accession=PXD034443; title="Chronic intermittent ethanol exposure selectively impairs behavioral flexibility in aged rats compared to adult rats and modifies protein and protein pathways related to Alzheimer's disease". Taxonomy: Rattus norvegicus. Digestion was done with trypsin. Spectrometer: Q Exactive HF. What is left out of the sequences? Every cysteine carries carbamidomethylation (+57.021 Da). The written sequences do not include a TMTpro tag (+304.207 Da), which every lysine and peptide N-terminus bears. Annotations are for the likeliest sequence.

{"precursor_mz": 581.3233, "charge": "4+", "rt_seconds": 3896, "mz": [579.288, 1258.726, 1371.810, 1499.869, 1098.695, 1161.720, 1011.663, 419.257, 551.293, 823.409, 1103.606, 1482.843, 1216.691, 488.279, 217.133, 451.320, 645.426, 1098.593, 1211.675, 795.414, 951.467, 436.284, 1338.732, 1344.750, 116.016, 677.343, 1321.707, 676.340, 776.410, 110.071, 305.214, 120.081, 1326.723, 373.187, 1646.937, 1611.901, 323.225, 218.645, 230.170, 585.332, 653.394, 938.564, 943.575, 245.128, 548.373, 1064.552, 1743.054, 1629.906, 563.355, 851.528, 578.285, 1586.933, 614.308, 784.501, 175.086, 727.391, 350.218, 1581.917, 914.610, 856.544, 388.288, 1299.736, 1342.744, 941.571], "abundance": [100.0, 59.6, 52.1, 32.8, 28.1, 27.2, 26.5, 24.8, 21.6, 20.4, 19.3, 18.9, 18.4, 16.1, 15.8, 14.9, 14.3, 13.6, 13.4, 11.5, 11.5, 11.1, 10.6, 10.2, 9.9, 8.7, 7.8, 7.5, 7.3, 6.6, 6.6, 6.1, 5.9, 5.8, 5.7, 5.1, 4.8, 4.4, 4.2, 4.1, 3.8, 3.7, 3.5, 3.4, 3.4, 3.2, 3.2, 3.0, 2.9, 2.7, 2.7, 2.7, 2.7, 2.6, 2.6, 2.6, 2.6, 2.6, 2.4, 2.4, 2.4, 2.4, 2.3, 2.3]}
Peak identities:
ion	m/z
y1	451.320
y2	548.373
y3	645.426
y5	914.610
y6	1011.663
y7	1098.695
y8	1258.726
y9	1371.810
y10	1499.869
y11	1646.937
b1	419.257
b2	579.288
b3	676.340
b4	823.409
b5	951.467
b6	1064.552
y4-NH3	784.501
y10-NH3	1482.843
y11-NH3	1629.906
a2	551.293
a4	795.414
internal PF-CO	217.133
internal PF	245.128
internal PFQ	373.187
immonium F	120.081
cleaved tag	305.214
Best hit: NCPFQLCSPIRPPK
Certainty: almost certain, 99%
Modified residues: only the fixed ones
Molecular formula: C91[13C]14H170N24[15N]4O26S2
Monoisotopic mass: 2321.2634 Da
Precursor error: +0.3 ppm
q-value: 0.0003
Protein: Prolyl endopeptidase-like (Prepl, Q5HZA6)
Position in protein: 402-415
Organism: Rattus norvegicus